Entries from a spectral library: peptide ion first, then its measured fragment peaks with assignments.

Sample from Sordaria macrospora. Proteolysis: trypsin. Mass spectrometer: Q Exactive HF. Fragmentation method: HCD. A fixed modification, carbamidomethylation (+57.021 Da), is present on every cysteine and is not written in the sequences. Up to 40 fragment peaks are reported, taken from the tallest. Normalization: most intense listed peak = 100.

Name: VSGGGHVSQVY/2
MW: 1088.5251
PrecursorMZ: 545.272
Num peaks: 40
84.045 9 Q-NH3 immonium
86.097 10
87.546 6
98.194 6
102.270 6
110.072 10 H immonium
129.103 7
136.076 77 Y immonium
136.108 6
138.398 6
141.103 7
152.451 6
159.113 54 a2+
165.055 66
182.081 100 y1+
187.109 40 b2+
222.530 13
281.149 8 y2+
288.185 6
309.132 11 internal GGGH
368.168 7
396.164 11
408.201 35
436.659 6
467.235 32 a6+
495.232 66 b6+
566.302 12 a7+
582.263 9
594.299 36 b7+
599.286 8
623.290 22
681.335 12 b8+
682.328 6
692.310 25
698.350 13
710.322 27
722.366 7
781.390 9
791.380 31 b9-H2O+
809.390 71 b9+
Confidence: secure